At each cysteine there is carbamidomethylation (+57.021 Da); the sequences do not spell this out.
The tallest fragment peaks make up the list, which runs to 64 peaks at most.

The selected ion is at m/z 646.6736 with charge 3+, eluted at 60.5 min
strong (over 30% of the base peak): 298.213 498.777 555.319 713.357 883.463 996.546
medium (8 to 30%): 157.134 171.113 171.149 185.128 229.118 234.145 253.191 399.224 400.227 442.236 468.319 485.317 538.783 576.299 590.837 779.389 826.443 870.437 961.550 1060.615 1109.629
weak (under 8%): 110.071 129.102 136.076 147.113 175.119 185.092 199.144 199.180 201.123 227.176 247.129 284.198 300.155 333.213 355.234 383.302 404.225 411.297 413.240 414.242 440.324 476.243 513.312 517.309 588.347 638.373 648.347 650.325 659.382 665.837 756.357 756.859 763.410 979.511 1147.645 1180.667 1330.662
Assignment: VVAQGTGHTADLEAALGTAR
Conf.: highly likely, 90%
Modifications: none
Protein: Alanine--tRNA ligase, mitochondrial (Aars2, Q14CH7)
Organism: Mus musculus
Precursor neutral mass: 1936.999 Da
Peak assignments: immonium H at 110.071; a2 at 171.149; y1 at 175.119; b2 at 199.144; y4 at 404.225; y5 at 517.309; y6 at 588.347; y7 at 659.382; y18^2+ at 870.437
Looks chimeric with: LAILGIHNEVSK, charge 2, m/z 647.38; its peaks: y1 at 147.113; b2 at 185.128; y2 at 234.145; b3 at 298.213; y3 at 333.213; b4 at 411.297; b5 at 468.319; y5 at 576.299; y6 at 713.357; y7 at 826.443; y8 at 883.463; b9 at 961.550; y9 at 996.546; b10 at 1060.615; y10 at 1109.629; b11 at 1147.645; y11 at 1180.667

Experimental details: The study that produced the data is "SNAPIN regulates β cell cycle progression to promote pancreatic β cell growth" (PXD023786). The biological material was derived from Mus musculus. Conditions of this sample: strain: Min6; material: pancreatic beta cell line cells; treatment: anti-Flag pull-down; extract: Flag immunoprecipitation eluate. The proteins were cleaved with trypsin. The spectra come from Orbitrap Fusion Lumos, and fragmentation was by HCD.